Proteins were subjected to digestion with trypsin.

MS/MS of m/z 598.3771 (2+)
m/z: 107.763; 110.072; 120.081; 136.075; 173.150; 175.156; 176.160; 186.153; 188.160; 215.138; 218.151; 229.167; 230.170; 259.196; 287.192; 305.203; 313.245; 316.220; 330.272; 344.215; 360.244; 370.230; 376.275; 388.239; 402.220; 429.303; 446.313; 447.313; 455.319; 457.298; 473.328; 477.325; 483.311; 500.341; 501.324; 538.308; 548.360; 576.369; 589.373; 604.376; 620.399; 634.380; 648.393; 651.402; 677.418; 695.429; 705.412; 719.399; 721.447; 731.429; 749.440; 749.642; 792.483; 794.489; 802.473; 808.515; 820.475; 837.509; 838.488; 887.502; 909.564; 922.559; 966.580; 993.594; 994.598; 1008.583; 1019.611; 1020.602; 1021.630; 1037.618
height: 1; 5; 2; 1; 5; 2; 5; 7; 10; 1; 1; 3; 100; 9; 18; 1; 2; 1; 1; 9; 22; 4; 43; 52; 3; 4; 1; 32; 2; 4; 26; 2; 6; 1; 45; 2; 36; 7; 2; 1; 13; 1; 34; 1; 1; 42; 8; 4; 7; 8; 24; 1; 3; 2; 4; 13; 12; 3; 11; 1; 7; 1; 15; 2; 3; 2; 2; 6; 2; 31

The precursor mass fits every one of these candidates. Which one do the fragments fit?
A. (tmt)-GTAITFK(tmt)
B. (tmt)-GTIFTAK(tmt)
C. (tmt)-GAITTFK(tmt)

B, peptide (tmt)-GTIFTAK(tmt). A count of matched b and y ions gives 6 for A, 12 for B and 4 for C.

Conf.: almost certain, 99%
Assignments: 376.275 is y1, 447.313 is y2, 548.360 is y3, 695.429 is y4, 808.515 is y5, 909.564 is y6, 287.192 is b1, 388.239 is b2, 501.324 is b3, 648.393 is b4, 749.440 is b5, 820.475 is b6, 429.303 is y2-H2O, 677.418 is y4-H2O, 370.230 is b2-H2O, 483.311 is b3-H2O, 731.429 is b5-H2O, 802.473 is b6-H2O, 259.196 is a1, 360.244 is a2, 473.328 is a3, 620.399 is a4, 721.447 is a5, 792.483 is a6, 589.373 is precursor-H2O 2+, 215.138 is TI internal, 120.081 is imm(F), 230.170 is intact tag